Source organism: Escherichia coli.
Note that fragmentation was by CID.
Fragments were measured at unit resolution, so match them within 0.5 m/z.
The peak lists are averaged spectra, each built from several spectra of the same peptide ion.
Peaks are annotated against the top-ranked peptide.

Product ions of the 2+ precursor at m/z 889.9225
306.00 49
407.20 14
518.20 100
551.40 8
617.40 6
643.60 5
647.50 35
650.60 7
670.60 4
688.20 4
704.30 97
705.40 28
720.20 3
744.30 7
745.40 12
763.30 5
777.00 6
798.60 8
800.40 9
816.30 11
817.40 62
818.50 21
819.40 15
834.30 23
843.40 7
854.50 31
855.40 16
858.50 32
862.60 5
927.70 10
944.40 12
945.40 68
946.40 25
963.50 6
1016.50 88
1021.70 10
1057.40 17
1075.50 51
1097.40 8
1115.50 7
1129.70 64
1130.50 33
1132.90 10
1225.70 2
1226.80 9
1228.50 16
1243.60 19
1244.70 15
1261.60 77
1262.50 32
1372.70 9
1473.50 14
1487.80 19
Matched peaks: 518.20 is y4 | 704.30 is y6 | 1016.50 is y9 | 1261.60 is b12 | 945.40 is y8 | 1129.70 is y10 | 817.40 is y7 | 1075.50 is b10 | 306.00 is y2 | 1130.50 is y10 M+1 | 1262.50 is b12 M+1 | 705.40 is y6 M+1 | 946.40 is y8 M+1 | 834.30 is b8 | 818.50 is y7 M+1 | 1243.60 is b12-H2O | 1487.80 is y14 | 1228.50 is y11 | 1244.70 is b12-H2O M+1 | 407.20 is b3 | 944.40 is b9-H2O | 745.40 is b7-H2O | 816.30 is b8-H2O | 1372.70 is y13 | 800.40 is y7-NH3 | 551.40 is b5 | 1115.50 is b11-NH3 | 744.30 is y14++ | 763.30 is b7
Potential peptides:
1. YQDGSVLAQLGEPDMR (confident, 99%)
PTMs: none; Elemental formula: C75H119N21O27S; Monoisotopic mass: 1777.8305 Da; Backbone bonds with an ion: 10 of 15; Protein's organism: Escherichia coli; Order taken from the database: Y1-Q2, G4-S5, G11-E12, P13-D14, M15-R16